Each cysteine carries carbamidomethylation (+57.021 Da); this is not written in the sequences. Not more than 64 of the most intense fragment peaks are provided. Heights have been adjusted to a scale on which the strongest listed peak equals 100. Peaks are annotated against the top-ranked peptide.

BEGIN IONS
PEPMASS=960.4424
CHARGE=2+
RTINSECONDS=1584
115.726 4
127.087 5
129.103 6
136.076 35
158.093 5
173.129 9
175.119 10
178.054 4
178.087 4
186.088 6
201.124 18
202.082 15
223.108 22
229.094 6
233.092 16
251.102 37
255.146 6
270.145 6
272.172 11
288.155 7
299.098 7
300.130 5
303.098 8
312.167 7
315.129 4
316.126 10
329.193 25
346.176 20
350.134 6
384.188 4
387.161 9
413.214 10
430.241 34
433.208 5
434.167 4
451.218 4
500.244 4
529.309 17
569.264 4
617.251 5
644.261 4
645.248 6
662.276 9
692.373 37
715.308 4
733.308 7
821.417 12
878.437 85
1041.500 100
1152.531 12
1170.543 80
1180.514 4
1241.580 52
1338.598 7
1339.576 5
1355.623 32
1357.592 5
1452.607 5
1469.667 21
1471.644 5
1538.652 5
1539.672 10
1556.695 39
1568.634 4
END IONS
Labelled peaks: y1 175.119, y2 272.172, y3 329.193, y4 430.241, y5 529.309, y6 692.373, y7 821.417, y8 878.437, y9 1041.500, y10 1170.543, y11 1241.580, y12 1355.623, y13 1469.667, y14 1556.695, b2 251.102, b4 451.218, y1-NH3 158.093, y2-NH3 255.146, y3-NH3 312.167, y4-NH3 413.214, y10-H2O 1152.531, y12-NH3 1338.598, y14-NH3 1539.672, b2-H2O 233.092, b3-H2O 346.176, b4-H2O 433.208, b6-NH3 662.276, a2 223.108, int. SI-CO 173.129, int. NA 186.088, int. SI 201.124, int. SN 202.082, int. NN 229.094, int. SIS-H2O 270.145, int. SIS 288.155, int. NNA 300.130, int. NAE 315.129, int. SNN 316.126, int. EYG 350.134, int. SNNA 387.161, Y immonium 136.076
Matches:
1. YSISNNAEYGEYVTGPR	0.99
Modifications: none
Chemical formula: C84H122N22O30
Mass error: +0.3 ppm
Matched intensity: 89%
Cleavages seen: 15 of 16
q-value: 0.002
Protein: Ketol-acid reductoisomerase (NADP(+)) (ilvC, A0A177MXR0)
Peptide ends: one end was not made by the enzyme

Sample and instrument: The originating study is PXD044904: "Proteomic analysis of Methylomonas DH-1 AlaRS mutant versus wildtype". The sample analysed here came from Methylomonas sp. The study asks why a single-point mutation (L219M) in alanyl-tRNA synthetase raises lactate tolerance in the methanotroph Methylomonas sp. DH-1. Whole-cell proteomes of strains carrying wild-type AlaRS or AlaRS L219M were compared under normal growth and lactate stress. Conditions of this sample: strain: DH-1; material: cells; medium: nitrate mineral salts medium with 20% methane. enzyme=trypsin. Instrument used: Q Exactive Plus. Fragmentation used: HCD.